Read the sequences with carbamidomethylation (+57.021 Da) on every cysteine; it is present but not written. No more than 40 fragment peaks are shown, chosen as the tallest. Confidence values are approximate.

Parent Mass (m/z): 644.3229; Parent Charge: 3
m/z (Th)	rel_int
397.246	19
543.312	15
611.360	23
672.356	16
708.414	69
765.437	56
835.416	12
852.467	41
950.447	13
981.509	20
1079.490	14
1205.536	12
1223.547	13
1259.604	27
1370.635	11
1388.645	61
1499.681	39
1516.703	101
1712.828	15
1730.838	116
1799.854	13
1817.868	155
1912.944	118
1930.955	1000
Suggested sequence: ISK[hydroxyisobutyryl]QEYDESGPSIVHR
Est. probability: 90%
Modified residues: hydroxyisobutyrylation on K3
Formula: C83H131N23O30
Calculated monoisotopic mass: 1929.9432 Da
Intensity explained: 94%
Bonds covered: 11 of 15
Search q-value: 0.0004
Measured neutral mass: 1929.947 Da
Peptide ends: one end was not made by the enzyme
Stretches of unproven order: S12-R16
Labelled peaks:
611.360	y5
708.414	y6
765.437	y7
852.467	y8
981.509	y9
1259.604	y11
1388.645	y12
1516.703	y13
1730.838	y14
1817.868	y15
543.312	b4
672.356	b5
835.416	b6
950.447	b7
1079.490	b8
1223.547	b10
1370.635	y12-H2O
1499.681	y13-NH3
1712.828	y14-H2O
1799.854	y15-H2O
397.246	b3-H2O
1205.536	b10-H2O
1930.955	prec

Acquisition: Sample organism: Mus musculus. Kidney tissue ground in liquid nitrogen and lysed in 8 M urea with deacetylase inhibitors (NAM, TSA). Proteins reduced with DTT, alkylated with iodoacetamide and digested with trypsin. Lactyl-lysine peptides enriched, analysed by LC-MS/MS on a timsTOF Pro. Sample details: material: kidney. For digestion, trypsin was used. Source instrument: timsTOF Pro. Where isotope peaks gave a fragment's charge, it was converted to its singly charged m/z.